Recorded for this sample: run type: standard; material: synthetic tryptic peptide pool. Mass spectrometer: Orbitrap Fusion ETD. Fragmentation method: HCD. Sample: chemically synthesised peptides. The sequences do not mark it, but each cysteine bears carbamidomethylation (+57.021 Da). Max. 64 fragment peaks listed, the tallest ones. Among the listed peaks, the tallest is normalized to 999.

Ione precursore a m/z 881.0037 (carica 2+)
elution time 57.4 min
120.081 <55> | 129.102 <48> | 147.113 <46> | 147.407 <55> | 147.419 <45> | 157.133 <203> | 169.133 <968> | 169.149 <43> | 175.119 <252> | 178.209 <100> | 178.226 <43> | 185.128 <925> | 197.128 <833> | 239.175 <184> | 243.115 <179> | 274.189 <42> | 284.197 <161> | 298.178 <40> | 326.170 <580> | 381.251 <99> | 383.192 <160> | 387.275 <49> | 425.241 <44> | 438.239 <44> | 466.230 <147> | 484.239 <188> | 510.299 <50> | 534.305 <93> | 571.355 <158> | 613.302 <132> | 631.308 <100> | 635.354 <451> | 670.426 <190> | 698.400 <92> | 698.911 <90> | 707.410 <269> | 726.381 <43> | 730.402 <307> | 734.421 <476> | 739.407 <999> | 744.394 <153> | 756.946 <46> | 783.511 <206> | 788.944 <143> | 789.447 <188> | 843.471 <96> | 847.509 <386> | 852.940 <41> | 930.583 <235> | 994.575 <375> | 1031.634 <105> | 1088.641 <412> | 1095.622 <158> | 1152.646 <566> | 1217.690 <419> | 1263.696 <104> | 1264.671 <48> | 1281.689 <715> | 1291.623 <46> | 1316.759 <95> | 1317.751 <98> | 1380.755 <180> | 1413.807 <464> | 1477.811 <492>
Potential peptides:
* LAVPVEGTFLVTM[Oxidation]LVR (firm, 99%)
PTMs: oxidation on M13
Theoretical neutral mass: 1759.9906 Da
Precursor mass error: +1.3 ppm
Backbone bonds with an ion: 14 of 15
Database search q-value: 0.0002
Residues the ladder does not order: L1-A2
Assigned peaks:
m/z 120.081: imm. F
m/z 157.133: a(2)
m/z 169.133: internal VP-CO
m/z 175.119: y(1)
m/z 185.128: b(2)
m/z 197.128: internal VP
m/z 274.189: y(2)
m/z 284.197: b(3)
m/z 326.170: internal PVE
m/z 381.251: b(4)
m/z 383.192: internal PVEG
m/z 387.275: y(3)
m/z 425.241: internal VPVE
m/z 484.239: internal PVEGT
m/z 534.305: y(4)
m/z 571.355: y(5)-CH4SO
m/z 631.308: internal PVEGTF
m/z 635.354: y(5)
m/z 670.426: y(6)-CH4SO
m/z 707.410: y(13)-CH4SO 2+
m/z 730.402: y(13)-H2O 2+
m/z 734.421: y(6)
m/z 739.407: y(13) 2+
m/z 756.946: y(14)-CH4SO 2+
m/z 783.511: y(7)-CH4SO
m/z 788.944: y(14) 2+
m/z 789.447: y(14) 2+ 13C
m/z 847.509: y(7)
m/z 930.583: y(8)-CH4SO
m/z 994.575: y(8)
m/z 1031.634: y(9)-CH4SO
m/z 1088.641: y(10)-CH4SO
m/z 1095.622: y(9)
m/z 1152.646: y(10)
m/z 1217.690: y(11)-CH4SO
m/z 1264.671: y(11)-NH3
m/z 1281.689: y(11)
m/z 1316.759: y(12)-CH4SO
m/z 1317.751: y(12)-CH4SO 13C
m/z 1380.755: y(12)
m/z 1413.807: y(13)-CH4SO
m/z 1477.811: y(13)